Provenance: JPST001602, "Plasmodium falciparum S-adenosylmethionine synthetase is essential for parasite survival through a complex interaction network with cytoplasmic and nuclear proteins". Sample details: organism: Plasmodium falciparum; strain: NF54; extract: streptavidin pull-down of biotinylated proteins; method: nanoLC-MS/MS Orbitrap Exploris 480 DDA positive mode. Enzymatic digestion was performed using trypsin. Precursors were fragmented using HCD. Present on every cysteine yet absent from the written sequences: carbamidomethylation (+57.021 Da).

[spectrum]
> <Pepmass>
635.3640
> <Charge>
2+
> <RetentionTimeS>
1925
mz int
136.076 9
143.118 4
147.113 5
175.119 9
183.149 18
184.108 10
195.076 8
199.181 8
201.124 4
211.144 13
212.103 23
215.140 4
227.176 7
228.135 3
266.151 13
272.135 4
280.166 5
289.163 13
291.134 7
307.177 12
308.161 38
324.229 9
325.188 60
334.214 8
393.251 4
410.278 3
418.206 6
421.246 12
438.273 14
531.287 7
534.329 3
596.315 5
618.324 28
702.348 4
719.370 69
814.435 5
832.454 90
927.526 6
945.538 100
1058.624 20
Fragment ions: {"y1": 175.119, "internal PI-28": 183.149, "a2": 184.108, "b2-17": 195.076, "internal IL-28": 199.181, "internal SL": 201.124, "internal PI": 211.144, "b2": 212.103, "internal LT": 215.140, "internal IL": 227.176, "y2-17": 272.135, "y2": 289.163, "b3-18": 307.177, "b3-17": 308.161, "internal PIL": 324.229, "b3": 325.188, "a4": 410.278, "y3": 418.206, "b4-17": 421.246, "b4": 438.273, "y4": 531.287, "b5-17": 534.329, "y5": 618.324, "y6-17": 702.348, "y6": 719.370, "y7": 832.454, "y8-18": 927.526, "y8": 945.538, "y9": 1058.624}
Best hit: NPILLTSLENR (prob. 99%)
Elemental formula: C55H96N16O18
Calculated monoisotopic mass: 1268.7089 Da
Explained intensity: 90%
Backbone bonds with an ion: 9 of 10
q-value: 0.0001